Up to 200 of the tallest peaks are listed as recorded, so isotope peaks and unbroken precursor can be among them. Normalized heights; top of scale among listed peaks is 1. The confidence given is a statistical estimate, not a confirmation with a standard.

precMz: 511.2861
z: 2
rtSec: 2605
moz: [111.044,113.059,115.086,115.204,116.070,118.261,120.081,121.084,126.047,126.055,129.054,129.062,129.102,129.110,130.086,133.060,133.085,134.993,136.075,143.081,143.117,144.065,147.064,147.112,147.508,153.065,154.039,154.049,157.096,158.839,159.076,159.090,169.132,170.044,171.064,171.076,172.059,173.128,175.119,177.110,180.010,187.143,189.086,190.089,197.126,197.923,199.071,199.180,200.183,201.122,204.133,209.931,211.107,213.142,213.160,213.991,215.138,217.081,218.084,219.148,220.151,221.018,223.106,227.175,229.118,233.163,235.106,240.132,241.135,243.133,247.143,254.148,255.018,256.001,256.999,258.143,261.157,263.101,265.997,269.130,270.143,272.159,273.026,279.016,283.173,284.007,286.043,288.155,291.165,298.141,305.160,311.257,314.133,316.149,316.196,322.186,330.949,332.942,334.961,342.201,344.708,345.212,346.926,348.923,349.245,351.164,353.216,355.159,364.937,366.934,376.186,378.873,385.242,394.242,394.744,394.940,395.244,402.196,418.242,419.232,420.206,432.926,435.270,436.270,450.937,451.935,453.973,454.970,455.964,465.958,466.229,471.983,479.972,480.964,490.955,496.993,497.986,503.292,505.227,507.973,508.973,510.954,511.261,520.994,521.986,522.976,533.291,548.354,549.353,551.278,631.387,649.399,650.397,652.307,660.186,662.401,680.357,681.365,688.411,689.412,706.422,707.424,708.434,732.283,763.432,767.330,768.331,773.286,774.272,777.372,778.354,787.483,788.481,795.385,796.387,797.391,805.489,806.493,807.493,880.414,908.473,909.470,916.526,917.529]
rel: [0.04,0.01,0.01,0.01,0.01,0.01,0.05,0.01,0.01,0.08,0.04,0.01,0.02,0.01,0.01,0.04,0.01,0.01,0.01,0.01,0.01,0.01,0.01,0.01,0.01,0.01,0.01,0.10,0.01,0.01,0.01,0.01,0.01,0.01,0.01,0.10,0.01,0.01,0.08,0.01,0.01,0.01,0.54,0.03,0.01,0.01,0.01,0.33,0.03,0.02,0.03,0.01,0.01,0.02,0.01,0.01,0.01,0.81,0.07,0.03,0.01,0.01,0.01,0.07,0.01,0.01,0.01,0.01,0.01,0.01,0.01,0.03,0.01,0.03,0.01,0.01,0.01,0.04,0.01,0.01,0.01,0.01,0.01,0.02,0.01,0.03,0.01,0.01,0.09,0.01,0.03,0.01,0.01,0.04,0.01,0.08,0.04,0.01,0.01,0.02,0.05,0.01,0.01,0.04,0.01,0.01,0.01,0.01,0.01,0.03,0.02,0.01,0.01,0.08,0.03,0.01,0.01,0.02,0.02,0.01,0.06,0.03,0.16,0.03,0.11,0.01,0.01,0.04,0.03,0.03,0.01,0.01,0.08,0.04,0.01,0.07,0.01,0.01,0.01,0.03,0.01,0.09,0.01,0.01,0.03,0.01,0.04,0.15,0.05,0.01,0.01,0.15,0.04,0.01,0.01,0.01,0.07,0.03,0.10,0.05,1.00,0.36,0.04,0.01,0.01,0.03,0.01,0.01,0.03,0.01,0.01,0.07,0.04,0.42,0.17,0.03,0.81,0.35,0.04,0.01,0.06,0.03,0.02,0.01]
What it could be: {"SQ(+0.98)VGTLLFR": "very strong"}
Modified residues: deamidation on Q2
Chemical formula: C46H76N12O14
Precursor mass error: -2.7 ppm
Cleavages seen: 7 of 8
Protein match: M-phase inducer phosphatase 2 (CDC25B, P30305)
Protein's organism: Homo sapiens
Measured neutral mass: 1020.558 Da
Assignments: 175.119 = y1, 322.186 = y2, 435.270 = y3, 548.354 = y4, 649.399 = y5, 706.422 = y6, 805.489 = y7, 217.081 = b2, 316.149 = b3, 305.160 = y2-NH3, 418.242 = y3-NH3, 631.387 = y5-H2O, 316.196 = y5-H2O 2+, 688.411 = y6-H2O, 344.708 = y6-H2O 2+, 787.483 = y7-H2O, 394.242 = y7-H2O 2+, 916.526 = y8-H2O, 199.071 = b2-H2O, 298.141 = b3-H2O, 355.159 = b4-H2O, 189.086 = a2, 288.155 = a3, 129.102 = int. VG-CO, 157.096 = int. VG, 159.076 = int. GT, 187.143 = int. TL-CO, 197.126 = int. TL-H2O, 199.180 = int. LL-CO, 201.122 = int. Q(+0.98)V-CO, 215.138 = int. TL, 227.175 = int. LL, 229.118 = int. Q(+0.98)V, 233.163 = int. LF-CO, 240.132 = int. VGT-H2O, 254.148 = int. GTL-H2O, 258.143 = int. VGT, 261.157 = int. LF, 272.159 = int. GTL, 385.242 = int. GTLL, 120.081 = immonium F, 121.084 = immonium F isotope, 190.089 = a2 isotope, 200.183 = int. LL-CO isotope, 218.084 = b2 isotope, 345.212 = y6-H2O 2+ isotope, 394.744 = y7-H2O 2+ isotope, 395.244 = y7-H2O 2+ 2nd isotope, 436.270 = y3 isotope, 549.353 = y4 isotope, 650.397 = y5 isotope, 689.412 = y6-H2O isotope, 707.424 = y6 isotope, 708.434 = y6 2nd isotope, 788.481 = y7-H2O isotope, 806.493 = y7 isotope, 807.493 = y7 2nd isotope, 917.529 = y8-H2O isotope

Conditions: The biological source of the sample is Homo sapiens. Enzymatic digestion was performed using trypsin. The method of fragmentation was HCD.